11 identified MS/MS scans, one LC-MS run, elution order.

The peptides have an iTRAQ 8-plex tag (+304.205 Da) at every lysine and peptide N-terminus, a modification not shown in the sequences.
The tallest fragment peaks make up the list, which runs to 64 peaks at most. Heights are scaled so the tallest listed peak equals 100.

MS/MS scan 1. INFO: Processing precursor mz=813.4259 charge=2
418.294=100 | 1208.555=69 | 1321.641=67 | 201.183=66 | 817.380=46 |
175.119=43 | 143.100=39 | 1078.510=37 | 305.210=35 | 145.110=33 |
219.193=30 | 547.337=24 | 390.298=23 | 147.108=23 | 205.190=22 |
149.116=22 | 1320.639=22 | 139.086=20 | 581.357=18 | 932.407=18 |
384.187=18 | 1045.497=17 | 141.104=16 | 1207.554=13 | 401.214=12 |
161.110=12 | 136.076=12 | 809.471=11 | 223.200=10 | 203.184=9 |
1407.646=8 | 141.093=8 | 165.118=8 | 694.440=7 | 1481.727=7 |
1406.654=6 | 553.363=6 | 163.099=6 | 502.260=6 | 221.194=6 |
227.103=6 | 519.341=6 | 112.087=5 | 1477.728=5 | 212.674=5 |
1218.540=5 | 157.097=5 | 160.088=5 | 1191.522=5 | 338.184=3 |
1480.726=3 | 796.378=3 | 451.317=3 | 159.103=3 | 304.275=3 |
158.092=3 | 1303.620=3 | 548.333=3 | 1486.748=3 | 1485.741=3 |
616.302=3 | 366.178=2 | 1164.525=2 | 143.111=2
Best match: IYIDSNNTPER (almost certain, 99%)
Fragment assignments: 112.09 imm R-17 | 136.08 imm Y | 158.09 y1-17 | 175.12 y1 | 384.19 y3-17 | 390.30 a1 | 401.21 y3 | 418.29 b1 | 502.26 y4 | 553.36 a2 | 581.36 b2 | 616.30 y5 | 694.44 b3 | 809.47 b4 | 817.38 y7 | 932.41 y8 | 1045.50 y9 | 1191.52 y10-17 | 1208.56 y10

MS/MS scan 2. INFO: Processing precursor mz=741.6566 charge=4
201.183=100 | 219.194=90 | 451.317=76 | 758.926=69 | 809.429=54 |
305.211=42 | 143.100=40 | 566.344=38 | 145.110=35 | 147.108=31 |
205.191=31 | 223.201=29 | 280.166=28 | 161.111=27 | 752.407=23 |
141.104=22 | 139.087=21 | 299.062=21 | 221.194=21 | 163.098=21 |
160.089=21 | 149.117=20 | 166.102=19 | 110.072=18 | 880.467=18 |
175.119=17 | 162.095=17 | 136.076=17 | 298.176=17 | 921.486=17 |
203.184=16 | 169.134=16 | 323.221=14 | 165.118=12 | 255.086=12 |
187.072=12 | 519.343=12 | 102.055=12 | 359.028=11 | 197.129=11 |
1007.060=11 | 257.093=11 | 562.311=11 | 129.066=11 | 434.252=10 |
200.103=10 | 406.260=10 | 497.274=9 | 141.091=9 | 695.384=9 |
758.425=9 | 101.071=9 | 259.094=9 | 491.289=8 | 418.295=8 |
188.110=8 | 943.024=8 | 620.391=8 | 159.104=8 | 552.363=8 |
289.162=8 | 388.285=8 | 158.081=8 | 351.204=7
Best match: TLTGEDYKPVTAAGAAGGEDK (almost certain, 99%)
Fragment assignments: 102.06 imm E | 136.08 imm Y | 200.10 int AAG | 280.17 int PVT-18 | 298.18 int PVT | 305.21 tag ion | 406.26 b1 | 451.32 y1 | 497.27 int PVTAAG | 519.34 b2 | 566.34 y2 | 620.39 b3 | 695.38 y3 | 752.41 y4 | 758.93 b8^2 | 809.43 y5 | 880.47 y6 | 921.49 b6 | 943.02 b12^2 | 1007.06 b14^2

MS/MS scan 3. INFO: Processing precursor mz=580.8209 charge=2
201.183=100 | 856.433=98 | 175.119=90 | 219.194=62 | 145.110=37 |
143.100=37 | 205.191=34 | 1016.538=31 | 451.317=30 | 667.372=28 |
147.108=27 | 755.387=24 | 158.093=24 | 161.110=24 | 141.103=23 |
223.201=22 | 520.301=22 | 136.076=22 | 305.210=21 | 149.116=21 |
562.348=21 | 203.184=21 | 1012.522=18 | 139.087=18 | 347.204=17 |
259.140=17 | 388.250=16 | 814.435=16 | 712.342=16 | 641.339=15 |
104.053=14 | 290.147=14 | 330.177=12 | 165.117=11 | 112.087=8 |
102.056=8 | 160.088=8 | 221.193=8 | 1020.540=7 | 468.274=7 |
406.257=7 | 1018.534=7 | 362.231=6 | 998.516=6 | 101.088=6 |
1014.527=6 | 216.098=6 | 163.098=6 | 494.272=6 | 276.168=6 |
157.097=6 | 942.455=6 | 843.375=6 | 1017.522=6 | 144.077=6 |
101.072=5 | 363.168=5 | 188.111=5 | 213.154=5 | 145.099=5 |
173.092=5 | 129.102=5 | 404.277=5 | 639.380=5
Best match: TNFFATR (almost certain, 99%)
Fragment assignments: 112.09 imm R-17 | 158.09 y1-17 | 175.12 y1 | 259.14 y2-17 | 276.17 y2 | 330.18 y3-17 | 347.20 y3 | 406.26 b1 | 494.27 y4 | 520.30 b2 | 639.38 a3 | 641.34 y5 | 667.37 b3 | 755.39 y6 | 814.44 b4

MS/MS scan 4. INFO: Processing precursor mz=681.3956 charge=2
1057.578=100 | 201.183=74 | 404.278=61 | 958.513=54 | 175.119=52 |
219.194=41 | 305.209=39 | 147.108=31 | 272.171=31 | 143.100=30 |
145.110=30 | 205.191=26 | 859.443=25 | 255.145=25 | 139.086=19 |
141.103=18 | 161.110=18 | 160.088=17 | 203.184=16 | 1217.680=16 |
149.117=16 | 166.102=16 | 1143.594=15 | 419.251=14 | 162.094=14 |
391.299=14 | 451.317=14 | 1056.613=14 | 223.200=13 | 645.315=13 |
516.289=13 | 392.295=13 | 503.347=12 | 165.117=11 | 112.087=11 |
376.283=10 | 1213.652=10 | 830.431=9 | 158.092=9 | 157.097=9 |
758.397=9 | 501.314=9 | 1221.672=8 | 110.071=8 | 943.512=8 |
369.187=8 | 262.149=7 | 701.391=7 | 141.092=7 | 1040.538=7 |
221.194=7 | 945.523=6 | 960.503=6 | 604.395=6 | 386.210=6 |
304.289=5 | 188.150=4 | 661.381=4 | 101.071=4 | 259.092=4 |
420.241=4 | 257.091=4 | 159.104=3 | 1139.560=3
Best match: VVTIMQNPR (almost certain, 99%)
Fragment assignments: 101.07 imm Q | 112.09 imm R-17 | 158.09 y1-17 | 175.12 y1 | 255.15 y2-17 | 272.17 y2 | 305.21 tag ion | 369.19 y3-17 | 376.28 a1 | 386.21 y3 | 404.28 b1 | 503.35 b2 | 604.40 b3 | 645.32 y5 | 758.40 y6 | 859.44 y7 | 958.51 y8
Probable co-eluting peptide: NLEAEAAALR, 2+, precursor 681.39. Ions: 501.31 y5 | 661.38 b3 | 701.39 y7 | 830.43 y8

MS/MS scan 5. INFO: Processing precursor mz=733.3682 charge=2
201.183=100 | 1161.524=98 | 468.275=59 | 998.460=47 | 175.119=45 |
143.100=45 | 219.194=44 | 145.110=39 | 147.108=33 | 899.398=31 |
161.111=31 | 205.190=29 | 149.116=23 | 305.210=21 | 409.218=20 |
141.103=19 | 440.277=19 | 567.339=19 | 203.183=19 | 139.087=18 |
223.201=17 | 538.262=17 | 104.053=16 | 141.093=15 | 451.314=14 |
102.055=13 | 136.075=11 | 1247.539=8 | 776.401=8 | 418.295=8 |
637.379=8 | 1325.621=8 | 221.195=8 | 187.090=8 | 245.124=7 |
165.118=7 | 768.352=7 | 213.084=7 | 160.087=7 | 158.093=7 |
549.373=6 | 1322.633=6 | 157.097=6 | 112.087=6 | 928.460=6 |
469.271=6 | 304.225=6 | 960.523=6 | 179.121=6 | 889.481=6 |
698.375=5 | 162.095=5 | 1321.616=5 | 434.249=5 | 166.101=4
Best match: YVMTEEFSR (almost certain, 99%)
Fragment assignments: 102.06 imm E | 104.05 imm M | 112.09 imm R-17 | 136.08 imm Y | 158.09 y1-17 | 175.12 y1 | 245.12 y2-17 | 305.21 tag ion | 409.22 y3 | 440.28 a1 | 468.28 b1 | 538.26 y4 | 567.34 b2 | 698.38 b3 | 768.35 y6 | 899.40 y7 | 928.46 b5 | 998.46 y8

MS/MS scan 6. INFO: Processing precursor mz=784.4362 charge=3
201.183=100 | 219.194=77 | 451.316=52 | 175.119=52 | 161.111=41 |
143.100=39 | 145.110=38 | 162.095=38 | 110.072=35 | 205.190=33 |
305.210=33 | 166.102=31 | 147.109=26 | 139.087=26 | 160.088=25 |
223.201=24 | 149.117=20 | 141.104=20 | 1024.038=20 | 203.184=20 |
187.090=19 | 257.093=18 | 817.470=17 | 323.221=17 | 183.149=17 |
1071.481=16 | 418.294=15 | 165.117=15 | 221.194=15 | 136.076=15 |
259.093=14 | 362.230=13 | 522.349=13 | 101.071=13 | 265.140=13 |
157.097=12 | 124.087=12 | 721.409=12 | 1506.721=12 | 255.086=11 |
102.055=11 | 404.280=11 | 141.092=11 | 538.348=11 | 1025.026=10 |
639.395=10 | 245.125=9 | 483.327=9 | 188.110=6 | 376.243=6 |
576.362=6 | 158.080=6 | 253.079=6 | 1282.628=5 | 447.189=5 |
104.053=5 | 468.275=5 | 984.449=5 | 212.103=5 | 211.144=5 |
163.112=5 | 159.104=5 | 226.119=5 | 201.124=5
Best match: GTLIRPGAPISSGGFSGVMSR (highly likely, 90%)
Fragment assignments: 104.05 imm M | 175.12 y1 | 245.13 y2-17 | 305.21 tag ion | 362.23 b1 | 576.36 b3 | 984.45 y10 | 1071.48 y11 | 1506.72 y16

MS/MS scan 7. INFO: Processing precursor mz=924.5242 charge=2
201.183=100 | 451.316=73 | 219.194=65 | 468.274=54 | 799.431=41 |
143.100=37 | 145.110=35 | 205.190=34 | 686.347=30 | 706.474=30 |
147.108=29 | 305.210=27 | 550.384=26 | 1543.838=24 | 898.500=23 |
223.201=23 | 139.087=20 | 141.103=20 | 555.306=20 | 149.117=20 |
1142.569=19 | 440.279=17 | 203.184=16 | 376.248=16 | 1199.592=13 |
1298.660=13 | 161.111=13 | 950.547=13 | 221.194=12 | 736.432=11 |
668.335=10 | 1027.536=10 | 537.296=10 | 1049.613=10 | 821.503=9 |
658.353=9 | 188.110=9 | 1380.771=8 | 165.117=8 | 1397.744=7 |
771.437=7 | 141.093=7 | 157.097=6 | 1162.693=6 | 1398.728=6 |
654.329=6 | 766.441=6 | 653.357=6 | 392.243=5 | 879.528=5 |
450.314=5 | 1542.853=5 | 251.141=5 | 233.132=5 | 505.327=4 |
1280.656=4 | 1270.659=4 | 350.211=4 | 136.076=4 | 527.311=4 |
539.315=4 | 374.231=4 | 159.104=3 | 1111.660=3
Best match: YSMLVEDGVVK (almost certain, 99%)
Fragment assignments: 136.08 imm Y | 157.10 int GV | 305.21 tag ion | 440.28 a1 | 451.32 y1 | 468.27 b1 | 527.31 a2 | 537.30 b2-18 | 550.38 y2 | 555.31 b2 | 658.35 a3 | 668.34 b3-18 | 686.35 b3 | 706.47 y4 | 771.44 a4 | 799.43 b4 | 821.50 y5 | 898.50 b5 | 950.55 y6 | 1027.54 b6 | 1049.61 y7 | 1142.57 b7 | 1162.69 y8 | 1199.59 b8 | 1270.66 a9 | 1280.66 b9-18 | 1298.66 b9 | 1380.77 y10 | 1397.74 b10

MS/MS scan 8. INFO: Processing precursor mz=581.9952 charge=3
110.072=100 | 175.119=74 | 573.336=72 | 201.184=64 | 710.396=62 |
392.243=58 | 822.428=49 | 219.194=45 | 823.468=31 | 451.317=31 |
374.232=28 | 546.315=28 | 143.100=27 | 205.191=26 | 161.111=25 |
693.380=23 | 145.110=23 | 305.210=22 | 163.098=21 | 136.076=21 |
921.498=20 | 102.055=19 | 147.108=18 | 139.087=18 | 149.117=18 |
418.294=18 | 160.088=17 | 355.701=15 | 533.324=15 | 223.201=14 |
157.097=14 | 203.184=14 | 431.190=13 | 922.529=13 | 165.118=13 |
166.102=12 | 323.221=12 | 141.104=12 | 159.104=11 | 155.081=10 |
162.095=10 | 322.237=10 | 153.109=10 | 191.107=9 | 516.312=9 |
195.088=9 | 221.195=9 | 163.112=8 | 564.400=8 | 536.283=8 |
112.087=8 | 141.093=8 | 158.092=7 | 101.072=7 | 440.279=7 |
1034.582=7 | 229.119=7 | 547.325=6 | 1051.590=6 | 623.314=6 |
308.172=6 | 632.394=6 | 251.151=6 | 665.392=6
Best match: SPGFEVIHGLLDR (almost certain, 99%)
Fragment assignments: 102.06 imm E | 110.07 imm H | 112.09 imm R-17 | 155.08 int PG | 158.09 y1-17 | 175.12 y1 | 195.09 int HG | 229.12 int EV | 251.15 int IH | 305.21 tag ion | 308.17 int IHG | 355.70 y6^2 | 392.24 b1 | 431.19 int PGFE | 516.31 y4 | 546.32 b3 | 573.34 y5 | 665.39 a4 | 693.38 b4 | 710.40 y6 | 822.43 b5 | 823.47 y7 | 921.50 b6 | 1034.58 b7 | 1051.59 y9

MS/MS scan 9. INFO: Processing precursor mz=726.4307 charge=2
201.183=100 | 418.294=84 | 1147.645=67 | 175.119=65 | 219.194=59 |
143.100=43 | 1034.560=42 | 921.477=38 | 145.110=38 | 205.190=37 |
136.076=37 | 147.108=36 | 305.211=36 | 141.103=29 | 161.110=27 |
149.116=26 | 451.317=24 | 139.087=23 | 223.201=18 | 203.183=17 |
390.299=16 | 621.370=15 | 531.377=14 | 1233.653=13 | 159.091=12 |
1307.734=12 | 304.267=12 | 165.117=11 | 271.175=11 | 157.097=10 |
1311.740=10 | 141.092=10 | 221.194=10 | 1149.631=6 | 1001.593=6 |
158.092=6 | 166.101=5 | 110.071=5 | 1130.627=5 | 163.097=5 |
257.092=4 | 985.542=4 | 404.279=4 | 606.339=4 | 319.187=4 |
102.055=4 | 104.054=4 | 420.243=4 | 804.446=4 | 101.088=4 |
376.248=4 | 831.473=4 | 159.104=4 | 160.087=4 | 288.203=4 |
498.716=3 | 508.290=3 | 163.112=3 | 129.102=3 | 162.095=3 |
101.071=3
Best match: LLGNELGYLR (almost certain, 99%)
Fragment assignments: 102.06 imm E | 136.08 imm Y | 158.09 y1-17 | 175.12 y1 | 271.18 y2-17 | 288.20 y2 | 305.21 tag ion | 390.30 a1 | 418.29 b1 | 508.29 y4 | 531.38 b2 | 621.37 y5 | 921.48 y8 | 1001.59 b7 | 1034.56 y9

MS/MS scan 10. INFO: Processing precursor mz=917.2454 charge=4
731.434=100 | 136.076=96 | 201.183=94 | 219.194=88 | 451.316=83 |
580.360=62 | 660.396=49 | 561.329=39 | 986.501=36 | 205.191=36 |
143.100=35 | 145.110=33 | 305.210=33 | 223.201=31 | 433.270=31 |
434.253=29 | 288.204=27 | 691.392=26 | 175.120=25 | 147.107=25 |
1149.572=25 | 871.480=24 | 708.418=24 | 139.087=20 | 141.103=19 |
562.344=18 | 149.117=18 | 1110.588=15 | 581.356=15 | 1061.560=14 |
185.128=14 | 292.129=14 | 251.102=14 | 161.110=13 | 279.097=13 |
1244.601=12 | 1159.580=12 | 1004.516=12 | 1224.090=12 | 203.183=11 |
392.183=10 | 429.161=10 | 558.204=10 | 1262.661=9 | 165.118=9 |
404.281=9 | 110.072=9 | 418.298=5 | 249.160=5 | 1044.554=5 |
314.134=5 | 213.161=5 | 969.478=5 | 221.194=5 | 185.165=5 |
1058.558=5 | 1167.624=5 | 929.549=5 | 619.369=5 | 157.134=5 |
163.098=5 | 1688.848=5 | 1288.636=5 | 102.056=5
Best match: QQVAPTDDETGKELVLALYDYQEK (almost certain, 99%)
Fragment assignments: 102.06 imm E | 136.08 imm Y | 157.13 int LA-28 | 185.13 int LA | 185.17 int LV-28 | 213.16 int LV | 251.10 int YD-28 | 279.10 int YD | 292.13 int YQ | 305.21 tag ion | 314.13 int PTD | 392.18 int LYD | 429.16 int PTDD | 433.27 b1 | 451.32 y1 | 558.20 int PTDDE | 561.33 b2 | 562.34 y2-18 | 580.36 y2 | 619.37 int GKE | 660.40 b3 | 691.39 y3-17 | 708.42 y3 | 731.43 b4 | 871.48 y4 | 969.48 y5-17 | 986.50 y5 | 1004.52 b13^2 | 1044.55 b7 | 1110.59 b15^2 | 1149.57 y6 | 1159.58 b8 | 1262.66 y7 | 1288.64 b9

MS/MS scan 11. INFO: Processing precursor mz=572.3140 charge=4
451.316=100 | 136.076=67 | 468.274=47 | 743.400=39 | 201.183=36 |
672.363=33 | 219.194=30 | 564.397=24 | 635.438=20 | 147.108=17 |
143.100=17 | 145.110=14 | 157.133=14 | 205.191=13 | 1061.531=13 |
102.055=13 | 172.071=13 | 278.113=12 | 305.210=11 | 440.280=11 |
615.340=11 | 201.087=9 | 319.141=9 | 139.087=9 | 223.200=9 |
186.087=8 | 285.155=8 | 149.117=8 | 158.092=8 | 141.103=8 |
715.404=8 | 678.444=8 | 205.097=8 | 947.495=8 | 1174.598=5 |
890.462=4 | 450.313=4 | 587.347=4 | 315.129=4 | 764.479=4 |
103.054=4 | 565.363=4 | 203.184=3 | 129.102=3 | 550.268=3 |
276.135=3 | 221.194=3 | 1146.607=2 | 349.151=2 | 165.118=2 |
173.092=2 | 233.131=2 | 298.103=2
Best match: YFGAFGNLYNAEAIK (almost certain, 99%)
Fragment assignments: 102.06 imm E | 136.08 imm Y | 158.09 int NA-28 | 172.07 int GN | 173.09 int AE-28 | 186.09 int NA | 201.09 int AE | 205.10 int FG | 276.14 int FGA | 278.11 int YN | 285.16 int GNL | 305.21 tag ion | 315.13 int NAE | 319.14 int FGN | 349.15 int YNA | 440.28 a1 | 451.32 y1 | 468.27 b1 | 564.40 y2 | 587.35 a2 | 615.34 b2 | 635.44 y3 | 672.36 b3 | 715.40 a4 | 743.40 b4 | 764.48 y4 | 890.46 b5 | 947.50 b6 | 1061.53 b7

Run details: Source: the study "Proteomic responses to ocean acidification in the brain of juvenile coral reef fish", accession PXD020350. The biological source of the sample is Acanthochromis polyacanthus. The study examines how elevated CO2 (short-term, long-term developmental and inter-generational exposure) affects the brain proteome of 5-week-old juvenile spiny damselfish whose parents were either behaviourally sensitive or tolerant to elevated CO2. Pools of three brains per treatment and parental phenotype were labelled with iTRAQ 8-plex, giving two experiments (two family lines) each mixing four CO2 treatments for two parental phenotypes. Recorded for this sample: material: whole brain; time: juvenile, 5 weeks old; extract: protein, tryptic peptides, SCX fractionated; mixed channels: control and elevated CO2 (short-term, long-term, inter-generational) for sensitive and tolerant parental phenotypes. Digested with trypsin. These spectra were measured on Q Exactive HF.